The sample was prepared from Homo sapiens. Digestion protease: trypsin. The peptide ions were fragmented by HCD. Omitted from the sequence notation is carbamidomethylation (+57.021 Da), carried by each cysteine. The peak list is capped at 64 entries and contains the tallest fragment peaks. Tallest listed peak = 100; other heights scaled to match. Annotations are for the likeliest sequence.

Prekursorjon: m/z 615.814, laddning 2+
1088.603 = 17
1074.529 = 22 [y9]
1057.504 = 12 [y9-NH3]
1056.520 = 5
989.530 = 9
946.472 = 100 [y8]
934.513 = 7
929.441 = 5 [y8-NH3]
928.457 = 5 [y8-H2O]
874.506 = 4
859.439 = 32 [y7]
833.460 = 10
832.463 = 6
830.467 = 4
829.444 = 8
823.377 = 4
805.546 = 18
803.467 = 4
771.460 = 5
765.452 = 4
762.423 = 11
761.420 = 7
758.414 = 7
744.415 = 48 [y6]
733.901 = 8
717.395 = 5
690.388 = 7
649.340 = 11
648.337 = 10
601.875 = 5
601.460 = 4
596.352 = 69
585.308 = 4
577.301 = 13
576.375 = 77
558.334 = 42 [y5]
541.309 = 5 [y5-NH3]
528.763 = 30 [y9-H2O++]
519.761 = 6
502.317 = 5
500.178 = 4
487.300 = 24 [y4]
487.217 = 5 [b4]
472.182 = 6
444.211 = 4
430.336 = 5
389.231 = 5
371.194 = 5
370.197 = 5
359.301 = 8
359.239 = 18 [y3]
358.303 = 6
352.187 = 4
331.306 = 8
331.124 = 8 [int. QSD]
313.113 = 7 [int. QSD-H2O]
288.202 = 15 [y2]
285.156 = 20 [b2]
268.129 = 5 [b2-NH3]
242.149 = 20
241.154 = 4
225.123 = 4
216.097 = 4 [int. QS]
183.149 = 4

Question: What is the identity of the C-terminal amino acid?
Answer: Arginine, written R.

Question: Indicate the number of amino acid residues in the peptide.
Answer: A total of 10 residues.

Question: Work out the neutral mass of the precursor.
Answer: First m/z − 1.00728, then × 2: 1229.613 Da.

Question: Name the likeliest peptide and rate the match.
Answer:
  (+43.01)-IQSDWAQALR 99%

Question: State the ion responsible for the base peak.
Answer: m/z 946.472 is labelled y8, which refers to the last 8 residues (SDWAQALR), charge 1+.

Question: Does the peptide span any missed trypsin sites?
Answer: Zero.